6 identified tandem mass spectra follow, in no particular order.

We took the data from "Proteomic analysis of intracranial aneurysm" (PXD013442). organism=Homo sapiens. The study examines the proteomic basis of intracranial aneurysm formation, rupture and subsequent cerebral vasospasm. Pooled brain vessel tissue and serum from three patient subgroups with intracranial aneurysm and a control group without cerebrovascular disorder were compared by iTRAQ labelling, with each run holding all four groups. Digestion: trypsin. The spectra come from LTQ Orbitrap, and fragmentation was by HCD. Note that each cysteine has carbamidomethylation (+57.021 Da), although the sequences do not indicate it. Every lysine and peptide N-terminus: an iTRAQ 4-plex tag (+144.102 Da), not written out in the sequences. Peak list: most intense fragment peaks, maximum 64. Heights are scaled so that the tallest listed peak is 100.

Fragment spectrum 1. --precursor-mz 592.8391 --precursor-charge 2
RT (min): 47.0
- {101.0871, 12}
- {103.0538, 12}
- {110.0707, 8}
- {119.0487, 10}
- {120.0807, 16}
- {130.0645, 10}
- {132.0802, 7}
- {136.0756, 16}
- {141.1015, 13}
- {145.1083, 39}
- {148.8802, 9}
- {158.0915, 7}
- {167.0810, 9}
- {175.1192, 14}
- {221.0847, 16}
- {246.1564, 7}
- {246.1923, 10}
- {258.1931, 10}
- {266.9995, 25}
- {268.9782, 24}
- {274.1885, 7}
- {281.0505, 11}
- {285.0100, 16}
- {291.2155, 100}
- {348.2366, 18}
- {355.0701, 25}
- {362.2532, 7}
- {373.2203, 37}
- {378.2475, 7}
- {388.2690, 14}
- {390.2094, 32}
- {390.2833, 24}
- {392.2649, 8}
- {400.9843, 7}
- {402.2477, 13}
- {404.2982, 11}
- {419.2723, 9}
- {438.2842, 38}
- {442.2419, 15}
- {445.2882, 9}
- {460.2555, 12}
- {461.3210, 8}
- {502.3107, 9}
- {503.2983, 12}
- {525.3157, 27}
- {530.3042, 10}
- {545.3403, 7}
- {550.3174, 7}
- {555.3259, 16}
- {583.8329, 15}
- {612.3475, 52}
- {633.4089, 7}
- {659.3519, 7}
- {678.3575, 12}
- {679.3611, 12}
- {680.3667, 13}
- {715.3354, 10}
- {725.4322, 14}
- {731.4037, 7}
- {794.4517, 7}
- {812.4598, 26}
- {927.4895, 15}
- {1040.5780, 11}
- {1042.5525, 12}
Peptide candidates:
  IDSLSSFK	confident
PTMs: only the fixed ones
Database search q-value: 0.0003
Order not fixed by the main ion series: none
Assigned peaks: y1 = 291.2155; y4 = 612.3475; whole tag = 145.1083; y2 = 438.2842; b2 = 373.2203; y3 = 525.3157; y6 = 812.4598; b4-H2O = 555.3259; imm. F = 120.0807; b3-H2O = 442.2419; parent-H2O(2+) = 583.8329; y7 = 927.4895; y5 = 725.4322; b3 = 460.2555; b1 = 258.1931; y1-NH3 = 274.1885; y6-H2O = 794.4517

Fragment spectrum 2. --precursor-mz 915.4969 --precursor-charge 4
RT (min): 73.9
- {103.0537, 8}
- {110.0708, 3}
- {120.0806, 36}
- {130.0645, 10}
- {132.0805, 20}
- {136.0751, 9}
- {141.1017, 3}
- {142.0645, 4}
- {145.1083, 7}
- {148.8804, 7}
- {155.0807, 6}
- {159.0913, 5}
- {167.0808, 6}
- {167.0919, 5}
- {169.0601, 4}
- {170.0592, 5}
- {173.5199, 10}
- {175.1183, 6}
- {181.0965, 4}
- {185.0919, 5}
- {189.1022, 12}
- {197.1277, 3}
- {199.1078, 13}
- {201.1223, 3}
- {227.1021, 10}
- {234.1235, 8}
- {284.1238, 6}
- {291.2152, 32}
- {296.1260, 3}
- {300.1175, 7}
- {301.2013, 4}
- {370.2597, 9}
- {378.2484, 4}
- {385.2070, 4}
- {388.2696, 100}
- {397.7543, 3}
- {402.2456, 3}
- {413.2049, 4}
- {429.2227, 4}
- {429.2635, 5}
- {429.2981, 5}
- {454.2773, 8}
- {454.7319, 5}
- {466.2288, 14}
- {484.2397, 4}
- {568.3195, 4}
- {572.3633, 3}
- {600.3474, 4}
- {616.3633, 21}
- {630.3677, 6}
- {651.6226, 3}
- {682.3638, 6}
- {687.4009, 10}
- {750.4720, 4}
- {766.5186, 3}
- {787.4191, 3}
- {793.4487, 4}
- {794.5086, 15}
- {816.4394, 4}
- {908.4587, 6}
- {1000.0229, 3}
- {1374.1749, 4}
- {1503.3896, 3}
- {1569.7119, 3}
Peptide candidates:
  KYTLPPGVDPTQVSSSLSPEGTLTVEAPMPK	fairly confident
PTMs: only the fixed ones
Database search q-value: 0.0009
Order not fixed by the main ion series: K1-L4, P5-D9, P10-Q12, V13-V25, P28-M29
Assigned peaks: y2 = 388.2696; y1 = 291.2152; y4 = 616.3633; b4 = 794.5086; internal PPGVD = 466.2288; y5 = 687.4009; imm. Y = 136.0751; y2-H2O = 370.2597; whole tag = 145.1083; b9(2+) = 630.3677; internal PEG = 284.1238; internal VDPT = 413.2049; internal SLSP = 385.2070; b12(2+) = 793.4487; y6 = 816.4394; b4(2+) = 397.7543

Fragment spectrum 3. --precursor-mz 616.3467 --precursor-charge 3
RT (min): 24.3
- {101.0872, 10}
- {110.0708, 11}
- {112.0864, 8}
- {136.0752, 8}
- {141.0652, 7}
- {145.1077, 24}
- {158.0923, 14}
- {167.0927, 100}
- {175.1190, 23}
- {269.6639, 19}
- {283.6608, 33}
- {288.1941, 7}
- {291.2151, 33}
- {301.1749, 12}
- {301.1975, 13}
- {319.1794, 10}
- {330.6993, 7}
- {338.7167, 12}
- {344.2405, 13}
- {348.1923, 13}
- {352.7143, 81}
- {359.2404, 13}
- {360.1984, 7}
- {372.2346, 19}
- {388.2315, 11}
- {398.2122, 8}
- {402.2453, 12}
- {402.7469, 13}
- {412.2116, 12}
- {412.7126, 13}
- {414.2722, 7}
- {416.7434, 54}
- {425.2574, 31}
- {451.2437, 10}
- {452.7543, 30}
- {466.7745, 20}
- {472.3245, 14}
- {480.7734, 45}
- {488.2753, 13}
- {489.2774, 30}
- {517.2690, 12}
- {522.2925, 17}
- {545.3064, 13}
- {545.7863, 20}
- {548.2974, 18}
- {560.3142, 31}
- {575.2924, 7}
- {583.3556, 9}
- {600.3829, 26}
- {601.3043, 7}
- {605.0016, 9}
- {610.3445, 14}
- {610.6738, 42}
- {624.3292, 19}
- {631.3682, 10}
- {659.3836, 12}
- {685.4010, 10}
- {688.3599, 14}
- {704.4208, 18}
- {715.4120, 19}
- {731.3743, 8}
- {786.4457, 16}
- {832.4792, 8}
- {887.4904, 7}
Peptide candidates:
  GKTEQQTADQLLAR	confident
PTMs: only the fixed ones
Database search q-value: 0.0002
Order not fixed by the main ion series: G1-T3, L12-A13
Assigned peaks: b4(2+) = 352.7143; b5(2+) = 416.7434; b6(2+) = 480.7734; parent-NH3(3+) = 610.6738; y5 = 600.3829; y1 = 175.1190; y6 = 715.4120; b9(2+) = 624.3292; b4 = 704.4208; b7-H2O(2+) = 522.2925; y7 = 786.4457; y4 = 472.3245; b10(2+) = 688.3599; y1-NH3 = 158.0923; parent-H2O(3+) = 610.3445; y3 = 359.2404; y5-NH3 = 583.3556; imm. R-NH3 = 112.0864; b5 = 832.4792; y8 = 887.4904; b3(2+) = 288.1941

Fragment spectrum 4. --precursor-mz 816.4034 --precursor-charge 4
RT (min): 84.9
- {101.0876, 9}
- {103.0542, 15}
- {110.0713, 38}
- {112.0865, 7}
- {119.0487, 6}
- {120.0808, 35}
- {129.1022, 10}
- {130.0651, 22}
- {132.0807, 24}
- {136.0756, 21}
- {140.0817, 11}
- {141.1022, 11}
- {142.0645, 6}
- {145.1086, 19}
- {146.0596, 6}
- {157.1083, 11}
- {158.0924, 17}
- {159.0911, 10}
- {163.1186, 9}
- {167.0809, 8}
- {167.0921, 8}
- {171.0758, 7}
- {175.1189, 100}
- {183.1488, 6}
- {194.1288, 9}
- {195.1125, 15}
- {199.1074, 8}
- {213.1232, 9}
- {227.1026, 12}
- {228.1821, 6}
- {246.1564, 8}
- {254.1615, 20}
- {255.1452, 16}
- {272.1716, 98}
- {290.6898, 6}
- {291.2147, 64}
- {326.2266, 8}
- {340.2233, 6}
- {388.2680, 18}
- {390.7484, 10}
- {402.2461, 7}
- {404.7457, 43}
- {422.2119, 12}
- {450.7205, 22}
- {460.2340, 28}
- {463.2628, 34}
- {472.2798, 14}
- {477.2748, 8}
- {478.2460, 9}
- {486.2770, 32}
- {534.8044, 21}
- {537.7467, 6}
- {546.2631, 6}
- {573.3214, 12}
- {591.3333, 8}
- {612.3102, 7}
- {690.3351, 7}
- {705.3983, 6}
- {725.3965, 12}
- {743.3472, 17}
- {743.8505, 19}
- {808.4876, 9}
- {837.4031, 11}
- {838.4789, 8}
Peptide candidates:
  YKVEYPIMYSTDPENGHIFNCIQR	fairly confident
PTMs: only the fixed ones
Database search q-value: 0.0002
Order not fixed by the main ion series: Y1-K2, I7-I18, N20-Q23
Assigned peaks: y1 = 175.1189; b4(2+) = 404.7457; imm. H = 110.0713; imm. F = 120.0808; b5(2+) = 486.2770; b6(2+) = 534.8044; imm. Y = 136.0756; whole tag = 145.1086; y1-NH3 = 158.0924; y1-H2O = 157.1083; y6 = 837.4031; b4 = 808.4876; b5-H2O(2+) = 477.2748; imm. R-NH3 = 112.0865; y5 = 690.3351; b3(2+) = 340.2233; b2(2+) = 290.6898

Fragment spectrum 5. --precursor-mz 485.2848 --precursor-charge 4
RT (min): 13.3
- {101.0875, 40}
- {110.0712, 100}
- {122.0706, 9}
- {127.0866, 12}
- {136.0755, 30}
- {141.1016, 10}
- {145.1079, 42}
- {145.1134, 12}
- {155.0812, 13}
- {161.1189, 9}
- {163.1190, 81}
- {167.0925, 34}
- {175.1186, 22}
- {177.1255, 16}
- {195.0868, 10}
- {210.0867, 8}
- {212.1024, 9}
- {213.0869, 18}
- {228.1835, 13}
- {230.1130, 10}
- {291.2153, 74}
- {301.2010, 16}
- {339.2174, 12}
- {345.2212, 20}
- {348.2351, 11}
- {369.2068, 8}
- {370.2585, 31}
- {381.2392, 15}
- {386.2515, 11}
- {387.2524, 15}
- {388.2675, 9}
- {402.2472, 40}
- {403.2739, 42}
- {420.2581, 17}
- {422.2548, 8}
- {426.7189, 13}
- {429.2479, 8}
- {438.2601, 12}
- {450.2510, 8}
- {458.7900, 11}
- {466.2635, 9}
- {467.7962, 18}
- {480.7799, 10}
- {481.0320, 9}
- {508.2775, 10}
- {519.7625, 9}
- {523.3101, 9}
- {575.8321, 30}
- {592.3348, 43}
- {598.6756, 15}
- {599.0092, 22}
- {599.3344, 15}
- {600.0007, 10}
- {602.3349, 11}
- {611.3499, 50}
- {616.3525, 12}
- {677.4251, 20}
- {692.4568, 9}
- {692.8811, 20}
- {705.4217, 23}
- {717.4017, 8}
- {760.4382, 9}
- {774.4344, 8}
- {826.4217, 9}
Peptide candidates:
  KHYASEEIKEK	confident
PTMs: only the fixed ones
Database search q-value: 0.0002
Order not fixed by the main ion series: K1-H2, S5-E6
Assigned peaks: imm. H = 110.0712; y1 = 291.2153; y8(2+) = 611.3499; y4(2+) = 403.2739; whole tag = 145.1079; y2-H2O = 402.2472; y7(2+) = 575.8321; imm. Y = 136.0755; y9(2+) = 692.8811; y5(2+) = 467.7962; y2 = 420.2581; y5-H2O(2+) = 458.7900; parent-H2O(4+) = 480.7799; parent-NH3(4+) = 481.0320; y6-H2O(2+) = 523.3101; y3 = 692.4568; b5-H2O(2+) = 429.2479

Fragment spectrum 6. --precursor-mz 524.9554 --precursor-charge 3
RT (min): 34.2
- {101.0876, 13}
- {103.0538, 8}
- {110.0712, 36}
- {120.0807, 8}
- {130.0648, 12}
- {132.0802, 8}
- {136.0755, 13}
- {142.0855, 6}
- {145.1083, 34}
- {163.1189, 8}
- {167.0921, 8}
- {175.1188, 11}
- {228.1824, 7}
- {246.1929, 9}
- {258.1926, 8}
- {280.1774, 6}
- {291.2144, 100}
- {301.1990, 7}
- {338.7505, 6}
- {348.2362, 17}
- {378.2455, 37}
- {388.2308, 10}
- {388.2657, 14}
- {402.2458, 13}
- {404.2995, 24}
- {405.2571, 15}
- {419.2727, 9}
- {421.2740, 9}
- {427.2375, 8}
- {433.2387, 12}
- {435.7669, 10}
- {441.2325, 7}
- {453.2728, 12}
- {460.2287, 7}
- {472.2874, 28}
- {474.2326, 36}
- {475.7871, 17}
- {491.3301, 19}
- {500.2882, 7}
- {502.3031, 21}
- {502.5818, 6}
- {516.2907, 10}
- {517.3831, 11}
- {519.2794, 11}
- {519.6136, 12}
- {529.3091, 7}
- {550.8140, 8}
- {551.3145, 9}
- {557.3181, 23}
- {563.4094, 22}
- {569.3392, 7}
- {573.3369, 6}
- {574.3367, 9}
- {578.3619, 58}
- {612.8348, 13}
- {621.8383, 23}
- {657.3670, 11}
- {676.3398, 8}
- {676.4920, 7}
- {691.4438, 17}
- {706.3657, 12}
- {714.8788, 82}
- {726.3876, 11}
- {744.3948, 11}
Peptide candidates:
  WEYCNLKK	confident
PTMs: only the fixed ones
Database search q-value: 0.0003
Order not fixed by the main ion series: C4-N5
Assigned peaks: y1 = 291.2144; whole tag = 145.1083; y7(2+) = 621.8383; y6(2+) = 557.3181; y2 = 563.4094; y5(2+) = 475.7871; y7-H2O(2+) = 612.8348; imm. Y = 136.0755; parent-NH3(3+) M+1 = 519.6136; parent-NH3(3+) = 519.2794; y3 = 676.4920; b2 = 460.2287; y3(2+) = 338.7505